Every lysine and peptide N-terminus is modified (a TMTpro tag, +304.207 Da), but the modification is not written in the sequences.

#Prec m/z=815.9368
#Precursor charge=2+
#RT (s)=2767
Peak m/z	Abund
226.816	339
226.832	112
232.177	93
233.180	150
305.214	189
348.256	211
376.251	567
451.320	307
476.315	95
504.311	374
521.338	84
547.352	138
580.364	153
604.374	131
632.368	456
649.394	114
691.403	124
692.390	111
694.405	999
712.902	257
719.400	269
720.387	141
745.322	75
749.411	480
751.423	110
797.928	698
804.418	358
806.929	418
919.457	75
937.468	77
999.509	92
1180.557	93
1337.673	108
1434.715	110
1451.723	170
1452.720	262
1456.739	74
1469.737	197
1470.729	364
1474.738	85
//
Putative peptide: AQQSW(diox)NEK
Chance of being right: 90%
PTMs: dioxidation on W5
Molecular formula: C58[13C]14H113N15[15N]4O23
Calculated monoisotopic mass: 1629.8608 Da
Share of listed intensity explained: 50%
Backbone bonds with an ion: 7 of 7
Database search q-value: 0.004
Order not fixed by the main ion series: none
Peak identities:
451.320: y(1)
580.364: y(2)
694.405: y(3)
999.509: y(5)
376.251: b(1)
504.311: b(2)
632.368: b(3)
719.400: b(4)
937.468: b(5)
1180.557: b(7)
919.457: b(5)-H2O
348.256: a(1)
476.315: a(2)
604.374: a(3)
691.403: a(4)
806.929: prec-H2O++
305.214: tag ion

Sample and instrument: The proteins underwent trypsin digestion. What were the spectra measured on? Orbitrap Fusion Lumos.